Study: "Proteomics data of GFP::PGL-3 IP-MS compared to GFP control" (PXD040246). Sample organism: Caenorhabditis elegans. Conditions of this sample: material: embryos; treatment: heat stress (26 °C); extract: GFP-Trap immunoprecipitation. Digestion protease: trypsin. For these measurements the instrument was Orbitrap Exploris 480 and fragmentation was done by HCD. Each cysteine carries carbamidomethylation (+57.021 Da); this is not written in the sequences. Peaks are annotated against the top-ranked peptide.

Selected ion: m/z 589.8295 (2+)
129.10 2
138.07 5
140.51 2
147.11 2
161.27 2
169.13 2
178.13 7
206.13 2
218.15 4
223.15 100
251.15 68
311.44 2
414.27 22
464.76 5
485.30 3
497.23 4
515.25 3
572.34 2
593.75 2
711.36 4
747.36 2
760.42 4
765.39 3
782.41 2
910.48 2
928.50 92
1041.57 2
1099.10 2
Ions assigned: 147.11 y1 +K; 218.15 y2 +A; 414.27 y4 +PV; 485.30 y5 +A; 572.34 y6 +S; 760.42 y8 +ST; 928.50 y10 +PA; 464.76 y10^2; 251.15 b2 +HI; 765.39 b8; 129.10 y1-H2O; 223.15 a2; 515.25 int. PASTSA
Best candidate: HIPASTSAPVAK (99%)
Mods: none | Monoisotopic mass: 1177.6455 Da | Error: -0.9 ppm | Organism: Caenorhabditis elegans | Precursor neutral mass: 1177.644 Da